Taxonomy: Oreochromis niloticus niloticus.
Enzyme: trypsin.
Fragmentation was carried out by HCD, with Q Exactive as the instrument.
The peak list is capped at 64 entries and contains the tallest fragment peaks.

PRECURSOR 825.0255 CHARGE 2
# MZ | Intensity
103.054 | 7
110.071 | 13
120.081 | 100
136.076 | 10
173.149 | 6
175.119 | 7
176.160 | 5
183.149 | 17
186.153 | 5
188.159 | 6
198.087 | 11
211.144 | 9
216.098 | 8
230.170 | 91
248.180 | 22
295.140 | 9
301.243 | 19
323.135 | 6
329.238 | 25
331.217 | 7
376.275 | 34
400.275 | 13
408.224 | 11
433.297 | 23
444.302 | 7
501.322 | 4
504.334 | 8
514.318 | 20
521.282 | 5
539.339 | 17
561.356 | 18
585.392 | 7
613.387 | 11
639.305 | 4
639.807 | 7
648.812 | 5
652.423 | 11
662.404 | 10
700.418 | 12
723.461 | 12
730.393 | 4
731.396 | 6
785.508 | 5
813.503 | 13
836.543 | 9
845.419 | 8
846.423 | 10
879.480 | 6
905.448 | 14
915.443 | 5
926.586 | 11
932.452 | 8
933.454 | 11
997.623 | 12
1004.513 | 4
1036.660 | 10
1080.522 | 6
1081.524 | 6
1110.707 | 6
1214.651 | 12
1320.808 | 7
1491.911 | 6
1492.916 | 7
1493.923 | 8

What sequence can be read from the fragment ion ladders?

In neutral form, the 2+ precursor at m/z 825.0255 has a mass of 1648.036 Da.

y series, read from the C-terminus, starting from water plus a proton (19.018):
y1 376.275: +357.257 = K(+229.16)
y2 539.339: +163.064 = Y
y3 652.423: +113.084 = L/I
y4 723.461: +71.038 = A
y5 836.543: +113.082 = L/I
y7 1036.660: +200.117 = a gap, perhaps L/I + S, or T + V
y 1320.808: +284.148 = a gap, perhaps Q + R
Subtract the last y ion from the whole peptide (MH+): 328.24 = V with the terminal +229.16

b series, N-terminal end first, starting from the mass of a proton (1.007):
b1 329.238: +328.231 = V with the terminal +229.16
b2 400.275: +71.037 = A
b3 514.318: +114.043 = N
b4 613.387: +99.069 = V
b5 700.418: +87.031 = S
b6 813.503: +113.085 = L/I
b7 926.586: +113.083 = L/I
b8 997.623: +71.037 = A
b9 1110.707: +113.084 = L/I
Remainder from the last b ion to MH+ minus water: 520.33 = a gap, perhaps K(+229.16) + Y

Sequence matched: (tmt)-VANVSLLALYK(tmt) (theoretical mass 1648.033 Da). The masses do not tell L from I, so that choice is not read from the ladders.

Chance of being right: 0.99
Fragment matches:
ion	m/z
Y immonium	136.076
whole tag	230.170
a1	301.243
b1	329.238
y1	376.275
b2	400.275
b3	514.318
y2	539.339
a4	585.392
b4	613.387
y3	652.423
b5	700.418
y4	723.461
a6	785.508
b6	813.503
y5	836.543
b7	926.586
b8	997.623
y7	1036.660
b9	1110.707
y10	1320.808